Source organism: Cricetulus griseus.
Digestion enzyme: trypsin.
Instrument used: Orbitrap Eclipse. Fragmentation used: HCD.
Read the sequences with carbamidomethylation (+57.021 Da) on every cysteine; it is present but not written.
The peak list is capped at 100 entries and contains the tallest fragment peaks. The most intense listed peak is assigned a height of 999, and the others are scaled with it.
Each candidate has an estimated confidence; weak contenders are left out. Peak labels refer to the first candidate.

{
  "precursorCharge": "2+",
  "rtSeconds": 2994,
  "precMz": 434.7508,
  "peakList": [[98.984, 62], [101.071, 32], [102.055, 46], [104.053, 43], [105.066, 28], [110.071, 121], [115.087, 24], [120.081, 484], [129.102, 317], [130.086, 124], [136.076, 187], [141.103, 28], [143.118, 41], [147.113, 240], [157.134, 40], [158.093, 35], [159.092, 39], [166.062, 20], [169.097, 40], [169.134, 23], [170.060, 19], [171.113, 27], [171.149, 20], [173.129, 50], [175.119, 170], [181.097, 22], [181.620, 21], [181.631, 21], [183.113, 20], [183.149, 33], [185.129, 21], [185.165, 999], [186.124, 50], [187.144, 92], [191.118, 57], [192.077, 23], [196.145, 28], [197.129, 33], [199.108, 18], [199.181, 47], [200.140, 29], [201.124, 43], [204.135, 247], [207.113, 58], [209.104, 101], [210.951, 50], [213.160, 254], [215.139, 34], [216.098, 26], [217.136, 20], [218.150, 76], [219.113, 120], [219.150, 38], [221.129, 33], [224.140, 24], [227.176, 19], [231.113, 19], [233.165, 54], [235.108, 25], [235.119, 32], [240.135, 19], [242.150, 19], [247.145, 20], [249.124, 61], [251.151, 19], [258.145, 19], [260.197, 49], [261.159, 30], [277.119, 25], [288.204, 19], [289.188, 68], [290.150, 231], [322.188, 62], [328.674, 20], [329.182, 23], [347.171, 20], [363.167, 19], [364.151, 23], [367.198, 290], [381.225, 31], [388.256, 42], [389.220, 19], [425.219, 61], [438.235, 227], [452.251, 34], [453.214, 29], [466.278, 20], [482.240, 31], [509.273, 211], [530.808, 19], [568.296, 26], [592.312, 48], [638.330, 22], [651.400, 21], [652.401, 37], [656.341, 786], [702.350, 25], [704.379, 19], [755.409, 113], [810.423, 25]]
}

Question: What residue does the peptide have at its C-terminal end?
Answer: Lysine (K)

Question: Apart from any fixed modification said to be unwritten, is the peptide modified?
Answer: Nope.

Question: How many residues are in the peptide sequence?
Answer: Its length is 8 residues.

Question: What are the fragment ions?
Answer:
147.113: y1 +K
204.135: y2 +G
367.198: y3 +Y
438.235: y4 +A
509.273: y5 +A
656.341: y6 +F
328.674: y6(2+)
755.409: y7 +V
213.160: b2 +LV
129.102: y1-H2O
130.086: y1-NH3
186.124: y2-H2O
704.379: b7-H2O
185.165: a2
191.118: internal FA-CO
207.113: internal AY-CO
219.113: internal FA
219.150: internal VF-CO
235.108: internal AY
247.145: internal VF
290.150: internal FAA
363.167: internal AAYG
389.220: internal VFAA
453.214: internal FAAY
120.081: F immonium
136.076: Y immonium

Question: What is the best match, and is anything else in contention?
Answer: LVFAAYGK, probability 99%

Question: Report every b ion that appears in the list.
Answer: b2.

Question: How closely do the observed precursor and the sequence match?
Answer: Calculation gives m/z 434.7500, hence an error of +1.8 ppm.

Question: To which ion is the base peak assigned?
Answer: The peak at m/z 185.165 is the ion a2, which here means the first 2 residues (LV), charge 1+, minus CO.

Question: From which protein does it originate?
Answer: WD repeat domain 36 (Wdr36, A0A8C2M152), residues 105 to 112 (not unique: other genes encoding it, 1).